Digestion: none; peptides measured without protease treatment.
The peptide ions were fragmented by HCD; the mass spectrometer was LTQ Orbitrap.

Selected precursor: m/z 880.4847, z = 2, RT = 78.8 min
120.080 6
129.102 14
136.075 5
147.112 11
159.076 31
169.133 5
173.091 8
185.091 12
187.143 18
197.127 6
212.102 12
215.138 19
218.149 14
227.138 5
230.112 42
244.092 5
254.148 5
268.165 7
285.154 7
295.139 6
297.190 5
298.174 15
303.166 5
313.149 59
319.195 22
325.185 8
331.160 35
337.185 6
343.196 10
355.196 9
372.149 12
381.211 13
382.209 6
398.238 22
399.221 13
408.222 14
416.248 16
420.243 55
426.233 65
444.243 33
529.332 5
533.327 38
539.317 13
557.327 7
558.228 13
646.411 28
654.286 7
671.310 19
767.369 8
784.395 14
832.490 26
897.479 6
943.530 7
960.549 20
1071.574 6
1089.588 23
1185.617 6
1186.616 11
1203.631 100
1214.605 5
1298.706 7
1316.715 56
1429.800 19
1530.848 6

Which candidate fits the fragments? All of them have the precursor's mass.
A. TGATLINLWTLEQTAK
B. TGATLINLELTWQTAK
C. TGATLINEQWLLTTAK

The peptide is TGATLINEQWLLTTAK (C).

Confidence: 0.99
Peak annotations:
129.102	y1-H2O
147.112	y1
159.076	b2
173.091	int(AT)
187.143	int(TL-CO)
197.127	int(TL-H2O)
212.102	b3-H2O
215.138	int(TL)
218.149	y2
230.112	b3
244.092	int(NE)
303.166	a4
313.149	b4-H2O
319.195	y3
331.160	b4
343.196	int(GATL)
372.149	int(NEQ)
416.248	a5
420.243	y4
426.233	b5-H2O
444.243	b5
529.332	a6
533.327	y5
539.317	b6-H2O
557.327	b6
558.228	int(NEQW)
646.411	y6
832.490	y7
960.549	y8
1071.574	y9-H2O
1089.588	y9
1185.617	y10-H2O
1186.616	y10-NH3
1203.631	y10
1298.706	y11-H2O
1316.715	y11
1429.800	y12
1530.848	y13